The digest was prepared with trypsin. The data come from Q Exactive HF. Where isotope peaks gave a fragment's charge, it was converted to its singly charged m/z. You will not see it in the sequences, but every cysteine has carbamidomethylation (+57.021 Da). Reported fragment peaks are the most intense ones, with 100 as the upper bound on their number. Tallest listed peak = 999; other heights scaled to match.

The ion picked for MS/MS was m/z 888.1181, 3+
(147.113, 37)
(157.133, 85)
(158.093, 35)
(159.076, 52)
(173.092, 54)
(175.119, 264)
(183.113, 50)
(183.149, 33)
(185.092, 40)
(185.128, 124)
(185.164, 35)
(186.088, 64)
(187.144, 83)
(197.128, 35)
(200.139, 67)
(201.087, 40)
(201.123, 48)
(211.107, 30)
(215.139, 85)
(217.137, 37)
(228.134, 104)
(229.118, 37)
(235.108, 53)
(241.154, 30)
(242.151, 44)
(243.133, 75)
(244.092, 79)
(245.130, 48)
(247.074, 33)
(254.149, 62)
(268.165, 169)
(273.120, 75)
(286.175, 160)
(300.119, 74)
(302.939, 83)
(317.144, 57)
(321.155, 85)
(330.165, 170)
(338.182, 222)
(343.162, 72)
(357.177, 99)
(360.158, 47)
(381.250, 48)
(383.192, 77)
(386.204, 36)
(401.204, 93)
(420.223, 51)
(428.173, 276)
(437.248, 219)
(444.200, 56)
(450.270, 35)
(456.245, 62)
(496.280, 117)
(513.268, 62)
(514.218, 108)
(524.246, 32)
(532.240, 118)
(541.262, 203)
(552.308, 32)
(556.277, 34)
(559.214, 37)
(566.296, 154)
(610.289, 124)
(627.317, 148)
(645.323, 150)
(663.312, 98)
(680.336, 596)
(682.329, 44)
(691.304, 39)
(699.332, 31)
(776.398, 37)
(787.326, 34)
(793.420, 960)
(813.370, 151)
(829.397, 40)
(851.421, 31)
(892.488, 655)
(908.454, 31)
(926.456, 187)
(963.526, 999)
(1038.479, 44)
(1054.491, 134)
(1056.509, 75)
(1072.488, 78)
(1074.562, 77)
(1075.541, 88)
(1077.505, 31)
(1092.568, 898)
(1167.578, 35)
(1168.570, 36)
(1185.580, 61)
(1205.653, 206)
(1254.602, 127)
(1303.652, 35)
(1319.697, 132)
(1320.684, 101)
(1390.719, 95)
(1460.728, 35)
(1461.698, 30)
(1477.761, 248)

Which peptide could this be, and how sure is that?
IATLDMPSDQISANLEAVINEVYR
Est. probability: 99%

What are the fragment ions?
963.53 y8
793.42 y6
1092.57 y9
892.49 y7
680.34 y5
175.12 y1
1477.76 y13
338.18 y2
437.25 y3
1205.65 y10
541.26 PSDQI internal
330.17 TLD internal
268.17 b3-18
286.18 b3
566.30 y4
645.32 b6
627.32 b6-18
1054.49 b10-18
1319.70 y11
1254.60 b12-18
185.13 b2
496.28 b5-18
228.13 NL internal
357.18 DQI internal
663.31 y5-17
1390.72 y12
401.20 ATLD internal
1075.54 y9-17
215.14 TL internal
321.16 y2-17
157.13 a2
187.14 TL-28 internal
244.09 DQ internal
1072.49 b10
1074.56 y9-18
273.12 SAN internal
243.13 LE internal
300.12 PSD internal
343.16 NEV internal
200.14 NL-28 internal
186.09 AN internal
456.25 VINE internal
1185.58 b11
173.09 AT internal
159.08 SA internal
420.22 y3-17
183.11 IS-18 internal
201.12 IS internal
381.25 b4-18
360.16 LDM internal
242.15 QI internal
185.09 PS internal
201.09 EA internal
776.40 y6-17
229.12 LD internal
386.20 ISAN internal
197.13 TL-18 internal
158.09 y1-17
1460.73 y13-17
1167.58 b11-18
247.07 DM internal
908.45 y16-18^2

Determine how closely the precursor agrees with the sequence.
The calculated m/z is 888.1179, so the error is +0.2 ppm.